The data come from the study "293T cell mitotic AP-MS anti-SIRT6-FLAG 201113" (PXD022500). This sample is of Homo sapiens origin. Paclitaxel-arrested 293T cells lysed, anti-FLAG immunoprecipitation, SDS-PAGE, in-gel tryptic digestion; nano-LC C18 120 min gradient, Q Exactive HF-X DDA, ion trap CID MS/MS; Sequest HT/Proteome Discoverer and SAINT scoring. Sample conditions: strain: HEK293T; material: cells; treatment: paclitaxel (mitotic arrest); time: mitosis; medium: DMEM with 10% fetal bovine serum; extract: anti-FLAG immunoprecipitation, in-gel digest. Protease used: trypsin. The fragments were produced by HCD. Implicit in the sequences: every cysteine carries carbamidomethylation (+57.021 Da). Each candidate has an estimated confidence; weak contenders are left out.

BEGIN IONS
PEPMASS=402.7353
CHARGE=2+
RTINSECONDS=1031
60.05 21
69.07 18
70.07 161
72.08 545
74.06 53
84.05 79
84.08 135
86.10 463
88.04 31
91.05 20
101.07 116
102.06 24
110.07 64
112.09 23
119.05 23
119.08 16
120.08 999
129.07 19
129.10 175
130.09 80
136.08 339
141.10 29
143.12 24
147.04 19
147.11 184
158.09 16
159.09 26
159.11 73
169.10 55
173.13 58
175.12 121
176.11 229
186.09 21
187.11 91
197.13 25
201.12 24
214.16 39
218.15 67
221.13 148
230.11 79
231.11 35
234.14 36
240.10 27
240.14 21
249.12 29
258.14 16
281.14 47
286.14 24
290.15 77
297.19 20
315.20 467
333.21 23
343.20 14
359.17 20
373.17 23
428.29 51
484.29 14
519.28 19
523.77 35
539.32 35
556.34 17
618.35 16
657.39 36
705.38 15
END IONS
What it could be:
#1 FTQIPAK, 99%
Modified residues: none | Elemental formula: C38H61N9O10 | Mass error: +2.4 ppm | Explained intensity: 61% | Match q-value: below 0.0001 | Protein's organism: Homo sapiens | Measured neutral mass: 803.456 Da | Residues the ladder does not order: none
Fragment ions: immonium F (120.08), y3 (315.20), immonium L/I (86.10), y1 (147.11), y1-H2O (129.10), immonium P (70.07), a2 (221.13), immonium K-NH3 (84.08), immonium Q (101.07), y1-NH3 (130.09), immonium Q-NH3 (84.05), int(TQ) (230.11), y2 (218.15), int(PA) (169.10), immonium T (74.06), y4 (428.29), y6 (657.39), y5-NH3 (539.32), b2-H2O (231.11), b2 (249.12), int(PA-CO) (141.10), y2-NH3 (201.12), y3-H2O (297.19), b3-H2O (359.17), y5 (556.34), int(TQI) (343.20)